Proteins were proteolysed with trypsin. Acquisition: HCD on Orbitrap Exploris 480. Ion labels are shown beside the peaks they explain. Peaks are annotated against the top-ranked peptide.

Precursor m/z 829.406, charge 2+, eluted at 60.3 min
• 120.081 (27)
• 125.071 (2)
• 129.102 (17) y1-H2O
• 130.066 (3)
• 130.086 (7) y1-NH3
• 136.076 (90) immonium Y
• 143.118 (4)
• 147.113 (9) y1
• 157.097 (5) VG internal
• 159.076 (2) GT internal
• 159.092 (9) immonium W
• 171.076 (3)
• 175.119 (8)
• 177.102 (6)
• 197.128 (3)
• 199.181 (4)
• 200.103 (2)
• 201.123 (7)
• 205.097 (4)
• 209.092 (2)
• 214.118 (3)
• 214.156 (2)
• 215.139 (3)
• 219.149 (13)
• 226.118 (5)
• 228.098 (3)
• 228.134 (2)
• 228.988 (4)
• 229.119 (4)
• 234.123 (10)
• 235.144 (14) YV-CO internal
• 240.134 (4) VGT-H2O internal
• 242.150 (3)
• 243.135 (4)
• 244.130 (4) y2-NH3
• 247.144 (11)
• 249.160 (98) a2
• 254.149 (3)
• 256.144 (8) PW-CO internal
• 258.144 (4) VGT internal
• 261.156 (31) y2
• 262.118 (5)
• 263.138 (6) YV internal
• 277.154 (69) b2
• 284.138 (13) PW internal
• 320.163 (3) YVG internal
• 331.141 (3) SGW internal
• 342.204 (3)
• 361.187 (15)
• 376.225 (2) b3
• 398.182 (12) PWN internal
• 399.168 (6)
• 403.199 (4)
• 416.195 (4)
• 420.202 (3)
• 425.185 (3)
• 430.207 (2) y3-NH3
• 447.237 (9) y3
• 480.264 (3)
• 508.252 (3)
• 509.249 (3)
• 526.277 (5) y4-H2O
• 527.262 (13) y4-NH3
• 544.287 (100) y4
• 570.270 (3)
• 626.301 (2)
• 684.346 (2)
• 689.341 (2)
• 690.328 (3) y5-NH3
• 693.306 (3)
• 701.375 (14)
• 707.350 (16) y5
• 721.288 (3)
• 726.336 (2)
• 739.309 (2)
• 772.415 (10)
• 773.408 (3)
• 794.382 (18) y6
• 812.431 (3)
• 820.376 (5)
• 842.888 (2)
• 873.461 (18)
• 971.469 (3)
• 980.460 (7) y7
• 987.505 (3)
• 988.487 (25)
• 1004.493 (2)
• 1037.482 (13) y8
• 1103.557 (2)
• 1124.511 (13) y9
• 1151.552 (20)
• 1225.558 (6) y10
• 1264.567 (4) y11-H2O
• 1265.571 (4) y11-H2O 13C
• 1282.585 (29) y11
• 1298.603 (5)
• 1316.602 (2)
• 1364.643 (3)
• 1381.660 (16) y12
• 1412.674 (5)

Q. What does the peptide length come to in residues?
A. It has 14 residues.

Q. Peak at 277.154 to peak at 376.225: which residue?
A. The peaks are 99.071 apart, matching valine (V) with residue mass 99.068.

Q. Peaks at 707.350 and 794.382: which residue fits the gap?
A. The two peaks differ by 87.032; this matches serine (S), residue mass 87.032.

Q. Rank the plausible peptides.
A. IYVGTSGWSYPWNK (prob. 99%)